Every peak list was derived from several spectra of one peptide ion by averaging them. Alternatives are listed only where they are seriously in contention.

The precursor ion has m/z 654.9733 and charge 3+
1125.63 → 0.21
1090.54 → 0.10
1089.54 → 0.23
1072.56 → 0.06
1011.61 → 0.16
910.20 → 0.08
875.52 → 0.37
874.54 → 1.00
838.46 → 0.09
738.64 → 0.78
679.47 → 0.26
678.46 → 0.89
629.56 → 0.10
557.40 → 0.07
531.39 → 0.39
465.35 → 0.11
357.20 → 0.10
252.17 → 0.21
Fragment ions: 531.39: y5 | 678.46: y6 +F | 874.54: y8 +PV | 1011.61: y9 +H | 1125.63: y10 +N | 738.64: y14++ | 910.20: y17++ +DDL | 838.46: b9 | 1089.54: b11 +NH | 357.20: b4-H2O | 1072.56: b11-NH3 | 679.47: y6 iso1 | 875.52: y8 iso1 | 1090.54: b11 iso1
Top candidate: SGDDLGGHVNHPVFSPDGR
Estimated confidence: fairly confident, 90%
Mods: none; Elemental formula: C83H123N27O29

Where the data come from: The sample derives from Zea mays. Fragmentation mode: HCD. Fragment tolerance: 0.5 m/z.